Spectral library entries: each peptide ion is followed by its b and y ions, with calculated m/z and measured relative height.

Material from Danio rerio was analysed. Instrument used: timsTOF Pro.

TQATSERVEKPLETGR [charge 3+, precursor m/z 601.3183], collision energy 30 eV
230.114  247 = b2
301.151  113 = b3
333.188  202 = y3
336.687  624 = y6^2+
400.735  316 = y7^2+
402.198  320 = b4
462.231  40 = y4
501.746  174 = b9^2+
575.315  202 = y5
592.841  65 = y10^2+
614.320  215 = b11^2+
672.367  526 = y6
700.878  211 = y12^2+
751.402  620 = y13^2+
774.374  40 = b7
786.921  1000 = y14^2+
800.462  36 = y7
850.950  154 = y15^2+
1002.485  271 = b9
1130.580  198 = b10

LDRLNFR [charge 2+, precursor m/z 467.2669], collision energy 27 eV
229.118  132 = b2
322.187  209 = y2
385.219  256 = b3
436.230  292 = y3
498.303  105 = b4
549.314  1000 = y4
612.346  279 = b5
705.415  23 = y5
759.415  73 = b6
820.442  51 = y6

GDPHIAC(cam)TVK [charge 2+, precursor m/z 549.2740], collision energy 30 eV
246.181  583 = y2
347.229  655 = y3
407.167  512 = b4
507.260  119 = y4
520.251  107 = b5
578.297  821 = y5
591.289  1000 = b6
691.381  726 = y6
751.319  107 = b7
828.440  607 = y7
852.367  131 = b8
925.492  381 = y8
951.435  119 = b9

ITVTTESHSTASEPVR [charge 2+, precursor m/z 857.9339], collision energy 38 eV
314.207  985 = b3
371.240  435 = y3
415.255  609 = b4
500.283  551 = y4
516.303  145 = b5
587.315  130 = y5
645.345  652 = b6
658.352  130 = y6
759.400  420 = y7
846.432  1000 = y8
869.436  304 = b8
956.468  130 = b9
983.490  319 = y9
1057.516  391 = b10
1070.522  783 = y10
1300.613  290 = y12
1401.661  493 = y13
1500.729  377 = y14

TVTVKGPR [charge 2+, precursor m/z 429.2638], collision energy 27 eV
201.123  22 = b2
272.172  58 = y2
302.171  47 = b3
329.193  197 = y3
457.288  637 = y4
556.357  300 = y5
586.356  10 = b6
657.404  1000 = y6
756.473  86 = y7

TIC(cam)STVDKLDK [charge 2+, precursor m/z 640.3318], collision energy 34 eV
215.139  173 = b2
262.140  615 = y2
375.170  798 = b3
375.224  414 = y3
462.202  173 = b4
503.319  1000 = y4
563.249  481 = b5
618.346  971 = y5
662.318  202 = b6
717.414  404 = y6
777.345  385 = b7
818.462  490 = y7
905.440  327 = b8
905.494  961 = y8
1018.524  221 = b9
1065.525  923 = y9
1133.551  96 = b10

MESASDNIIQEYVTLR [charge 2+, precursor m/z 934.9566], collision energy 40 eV
261.090  456 = b2
288.203  346 = y2
348.122  644 = b3
389.251  396 = y3
419.159  89 = b4
488.319  1000 = y4
506.192  416 = b5
621.218  307 = b6
651.382  743 = y5
735.261  238 = b7
780.425  178 = y6
848.345  218 = b8
908.484  277 = y7
961.430  416 = b9
1021.568  465 = y8
1089.488  89 = b10
1134.652  218 = y9
1248.695  89 = y10
1363.722  89 = y11

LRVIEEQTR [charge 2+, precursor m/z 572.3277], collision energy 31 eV
270.192  296 = b2
276.167  268 = y2
369.261  317 = b3
404.225  380 = y3
482.345  296 = b4
533.268  310 = y4
611.388  1000 = b5
662.310  70 = y5
740.430  394 = b6
775.394  268 = y6
868.489  246 = b7
874.463  148 = y7
969.536  77 = b8

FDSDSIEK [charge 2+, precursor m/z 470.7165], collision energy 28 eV
263.103  200 = b2
276.155  623 = y2
350.135  292 = b3
389.239  600 = y3
465.162  169 = b4
476.271  846 = y4
552.194  177 = b5
591.298  746 = y5
678.330  1000 = y6
793.357  969 = y7
794.320  354 = b7